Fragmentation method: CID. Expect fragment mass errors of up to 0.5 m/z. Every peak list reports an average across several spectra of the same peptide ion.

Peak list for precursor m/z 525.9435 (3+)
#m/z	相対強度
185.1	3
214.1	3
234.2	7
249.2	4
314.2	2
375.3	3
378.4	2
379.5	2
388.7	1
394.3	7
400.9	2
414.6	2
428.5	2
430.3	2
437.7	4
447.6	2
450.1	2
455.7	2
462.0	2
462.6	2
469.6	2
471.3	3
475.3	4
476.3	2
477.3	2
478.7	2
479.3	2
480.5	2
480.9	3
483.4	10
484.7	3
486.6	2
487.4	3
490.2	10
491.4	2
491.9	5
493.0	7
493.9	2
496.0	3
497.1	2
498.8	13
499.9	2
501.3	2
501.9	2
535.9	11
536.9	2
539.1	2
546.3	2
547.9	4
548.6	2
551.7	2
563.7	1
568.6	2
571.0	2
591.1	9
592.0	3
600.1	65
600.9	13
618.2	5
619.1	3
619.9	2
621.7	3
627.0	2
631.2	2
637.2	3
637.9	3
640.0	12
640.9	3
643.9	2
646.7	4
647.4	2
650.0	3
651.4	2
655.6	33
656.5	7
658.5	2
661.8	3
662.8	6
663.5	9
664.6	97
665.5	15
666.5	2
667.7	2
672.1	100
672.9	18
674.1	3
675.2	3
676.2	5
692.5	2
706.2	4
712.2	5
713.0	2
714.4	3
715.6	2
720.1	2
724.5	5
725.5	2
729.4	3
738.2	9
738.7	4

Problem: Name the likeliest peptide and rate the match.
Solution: TM(ox)EPVERVLRDSK - high

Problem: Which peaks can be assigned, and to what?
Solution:
234.2  y2
600.1  y10^2+
664.6  y11^2+
738.2  y12^2+
249.2  b2
475.3  b4
672.1  b11^2+
591.1  y10-H2O^2+
655.6  y11-H2O^2+